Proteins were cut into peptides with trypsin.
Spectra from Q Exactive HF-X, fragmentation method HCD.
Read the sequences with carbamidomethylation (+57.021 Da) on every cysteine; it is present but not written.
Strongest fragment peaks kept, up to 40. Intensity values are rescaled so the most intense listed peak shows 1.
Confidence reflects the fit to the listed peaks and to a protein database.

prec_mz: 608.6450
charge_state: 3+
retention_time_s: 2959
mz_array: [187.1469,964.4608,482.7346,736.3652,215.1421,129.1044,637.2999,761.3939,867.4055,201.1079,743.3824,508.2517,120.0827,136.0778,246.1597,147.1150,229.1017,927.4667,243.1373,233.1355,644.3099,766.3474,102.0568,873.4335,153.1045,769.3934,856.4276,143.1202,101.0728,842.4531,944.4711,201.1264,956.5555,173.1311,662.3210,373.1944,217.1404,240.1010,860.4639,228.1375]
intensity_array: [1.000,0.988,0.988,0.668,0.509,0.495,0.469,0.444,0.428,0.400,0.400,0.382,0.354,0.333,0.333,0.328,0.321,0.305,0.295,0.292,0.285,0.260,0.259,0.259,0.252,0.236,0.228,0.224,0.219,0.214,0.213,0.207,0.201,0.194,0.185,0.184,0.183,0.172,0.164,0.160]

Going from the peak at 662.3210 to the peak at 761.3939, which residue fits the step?
Observed difference: 99.0729. Matching residue: valine (V). Residue mass: 99.0684.

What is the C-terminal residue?
Lysine (K).

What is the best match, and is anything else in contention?
  EQFKEVVPMVETMEK [very strong, 99%]

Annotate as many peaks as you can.
101.0728 (imm Q) | 102.0568 (a1) | 120.0827 (imm F) | 129.1044 (y1-H2O) | 147.1150 (y1) | 201.1079 (internal PM-CO) | 229.1017 (internal PM) | 240.1010 (b2-H2O) | 482.7346 (y8++) | 508.2517 (y4) | 637.2999 (y5) | 644.3099 (b5-H2O) | 662.3210 (b5) | 736.3652 (y6) | 743.3824 (b6-H2O) | 761.3939 (b6) | 842.4531 (b7-H2O) | 860.4639 (b7) | 867.4055 (y7) | 964.4608 (y8)

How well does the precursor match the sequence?
With a calculated m/z of 608.6354, the error comes to +15.7 ppm.

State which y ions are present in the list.
y1, y4, y5, y6, y7 and y8.

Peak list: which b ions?
b5, b6 and b7.

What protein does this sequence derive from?
Ribonuclease R (rnr, A0A1D2JW07, Brochothrix thermosphacta), residues 390 to 404.